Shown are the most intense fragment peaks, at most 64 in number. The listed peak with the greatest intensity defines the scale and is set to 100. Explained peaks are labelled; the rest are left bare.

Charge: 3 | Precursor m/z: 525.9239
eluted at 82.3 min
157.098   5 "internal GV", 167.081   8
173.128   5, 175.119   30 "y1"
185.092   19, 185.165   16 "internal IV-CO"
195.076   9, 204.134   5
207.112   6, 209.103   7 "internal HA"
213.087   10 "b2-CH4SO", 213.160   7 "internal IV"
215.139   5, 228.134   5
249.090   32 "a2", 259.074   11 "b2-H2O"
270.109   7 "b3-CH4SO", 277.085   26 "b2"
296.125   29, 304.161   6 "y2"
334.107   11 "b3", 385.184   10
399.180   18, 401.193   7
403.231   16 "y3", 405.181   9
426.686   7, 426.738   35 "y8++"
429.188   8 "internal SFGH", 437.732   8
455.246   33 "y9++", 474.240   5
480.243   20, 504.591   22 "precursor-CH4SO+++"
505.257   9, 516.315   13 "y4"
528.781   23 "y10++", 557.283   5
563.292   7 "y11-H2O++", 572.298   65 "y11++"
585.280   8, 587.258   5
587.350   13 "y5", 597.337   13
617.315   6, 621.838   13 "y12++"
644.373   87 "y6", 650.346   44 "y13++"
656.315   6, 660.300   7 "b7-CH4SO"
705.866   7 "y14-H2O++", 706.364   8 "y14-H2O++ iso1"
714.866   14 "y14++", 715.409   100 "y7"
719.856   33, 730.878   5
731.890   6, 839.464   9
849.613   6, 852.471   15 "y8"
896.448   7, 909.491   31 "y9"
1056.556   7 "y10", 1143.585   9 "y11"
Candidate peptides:
1) M[Oxidation]EGVSFGHAGAIVER (confidence 99%)
Modified residues: oxidation on M1 | Chemical formula: C67H106N20O22S | Calculated mass: 1574.7511 Da | Error: -0.8 ppm | Matched intensity: 72% | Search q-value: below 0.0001 | Measured neutral mass: 1574.750 Da | Residues whose order the peaks leave open: none

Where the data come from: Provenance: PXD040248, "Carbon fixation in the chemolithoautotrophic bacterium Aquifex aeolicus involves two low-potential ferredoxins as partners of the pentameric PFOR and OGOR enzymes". Sample origin: Aquifex aeolicus. The sample: strain: VF5; material: cells; medium: SME mineral medium with H2/CO2 and thiosulfate; time: late exponential phase; extract: soluble fraction. Protein digestion was performed with trypsin. Peptides were fragmented with HCD and the spectra were recorded on Q Exactive.